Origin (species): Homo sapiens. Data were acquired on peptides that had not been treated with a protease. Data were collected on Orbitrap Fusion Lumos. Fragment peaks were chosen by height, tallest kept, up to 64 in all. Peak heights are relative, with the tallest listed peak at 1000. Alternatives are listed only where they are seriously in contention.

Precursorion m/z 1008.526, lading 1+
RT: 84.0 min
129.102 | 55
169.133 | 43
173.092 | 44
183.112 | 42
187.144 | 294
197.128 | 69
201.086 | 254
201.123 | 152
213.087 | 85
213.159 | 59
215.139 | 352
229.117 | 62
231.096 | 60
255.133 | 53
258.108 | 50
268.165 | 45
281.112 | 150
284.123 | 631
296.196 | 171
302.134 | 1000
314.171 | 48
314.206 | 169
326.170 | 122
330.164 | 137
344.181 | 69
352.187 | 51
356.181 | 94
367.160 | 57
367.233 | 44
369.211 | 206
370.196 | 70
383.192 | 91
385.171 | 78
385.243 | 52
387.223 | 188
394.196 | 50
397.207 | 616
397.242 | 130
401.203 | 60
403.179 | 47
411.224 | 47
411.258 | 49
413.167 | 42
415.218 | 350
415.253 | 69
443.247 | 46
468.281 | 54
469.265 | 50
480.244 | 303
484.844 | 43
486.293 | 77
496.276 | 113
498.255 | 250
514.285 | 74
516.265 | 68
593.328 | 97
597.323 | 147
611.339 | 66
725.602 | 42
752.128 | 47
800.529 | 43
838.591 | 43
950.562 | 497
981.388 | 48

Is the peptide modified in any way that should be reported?
No reportable modification.

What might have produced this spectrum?
1) AETLVTLDF	near certain

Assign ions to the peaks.
mz,ion
173.092,a(2)
201.086,b(2)
281.112,y(2)
296.196,int TLV-18
302.134,b(3)
314.206,int TLV
326.170,int ETL-18
330.164,int TLD
344.181,int ETL
387.223,a(4)
394.196,y(3)
397.207,b(4)-18
415.218,b(4)
415.253,int TLVT
443.247,int ETLV
486.293,a(5)
496.276,b(5)-18
514.285,b(5)
597.323,b(6)-18